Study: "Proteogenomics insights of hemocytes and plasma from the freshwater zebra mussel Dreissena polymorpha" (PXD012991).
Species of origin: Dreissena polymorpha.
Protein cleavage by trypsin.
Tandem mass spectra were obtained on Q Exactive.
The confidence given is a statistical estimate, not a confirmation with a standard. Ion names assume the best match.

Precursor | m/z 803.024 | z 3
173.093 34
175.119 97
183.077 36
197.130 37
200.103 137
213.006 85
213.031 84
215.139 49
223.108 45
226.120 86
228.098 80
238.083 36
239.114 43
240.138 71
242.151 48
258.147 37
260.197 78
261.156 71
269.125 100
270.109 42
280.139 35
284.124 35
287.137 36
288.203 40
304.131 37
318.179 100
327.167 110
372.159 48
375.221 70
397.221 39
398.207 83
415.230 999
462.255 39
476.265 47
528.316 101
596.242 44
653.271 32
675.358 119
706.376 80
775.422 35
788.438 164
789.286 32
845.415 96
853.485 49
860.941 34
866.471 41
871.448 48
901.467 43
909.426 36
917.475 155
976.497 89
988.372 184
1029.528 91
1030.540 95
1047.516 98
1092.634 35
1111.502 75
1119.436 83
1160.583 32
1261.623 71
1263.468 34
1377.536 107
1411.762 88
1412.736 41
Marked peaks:
261.156	y2+ +NK
318.179	y3+ +G
415.230	y4+ +P
528.316	y5+ +I
675.358	y6+ +M[Oxidation]
788.438	y7+ +I
917.475	y8+ +E
1030.540	y9+ +L
200.103	b2+ +AQ
596.242	b6+
653.271	b7+ +G
988.372	b10+ +YGD
1119.436	b11+ +M
1263.468	b13+ +SG
1377.536	b14+ +N
397.221	y4-H2O+
398.207	y4-NH3+
853.485	y8-CH4SO+
183.077	b2-NH3+
239.114	b3-H2O+
269.125	internal PGN
Peptide matches: {"AQGSDHGYGDMSGNLEIM[Oxidation]IPGNK": "98%"}
Formula: C99H155N29O37S2; Intensity explained: 53%; Bonds covered: 14 of 22